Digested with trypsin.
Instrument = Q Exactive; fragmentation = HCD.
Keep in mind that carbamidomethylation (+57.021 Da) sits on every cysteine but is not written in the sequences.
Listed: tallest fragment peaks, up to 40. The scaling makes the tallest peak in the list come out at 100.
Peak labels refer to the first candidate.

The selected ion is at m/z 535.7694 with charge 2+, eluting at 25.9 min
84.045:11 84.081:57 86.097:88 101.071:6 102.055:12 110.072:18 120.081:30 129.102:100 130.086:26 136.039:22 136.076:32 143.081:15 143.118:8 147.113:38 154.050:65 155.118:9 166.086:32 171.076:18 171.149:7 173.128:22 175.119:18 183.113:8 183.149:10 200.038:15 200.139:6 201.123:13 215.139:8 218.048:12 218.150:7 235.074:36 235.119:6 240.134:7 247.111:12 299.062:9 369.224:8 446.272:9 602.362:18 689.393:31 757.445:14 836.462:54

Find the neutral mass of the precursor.
Taking the proton mass 1.00728 off the m/z and then multiplying by 2 gives 1069.524 Da.

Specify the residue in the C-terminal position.
Arginine, symbol R.

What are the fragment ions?
y1+ +R (175.119) | y4+ +TGL (446.272) | y6+ +GV (602.362) | y7+ +S (689.393) | y8+ +F (836.462) | b2+ +SM(ox) (235.074) | b2-CH4SO+ (171.076) | imm L/I (86.097) | imm F (120.081)

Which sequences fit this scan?
1. SM(ox)FSGVTGLR	99%

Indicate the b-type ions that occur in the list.
b2.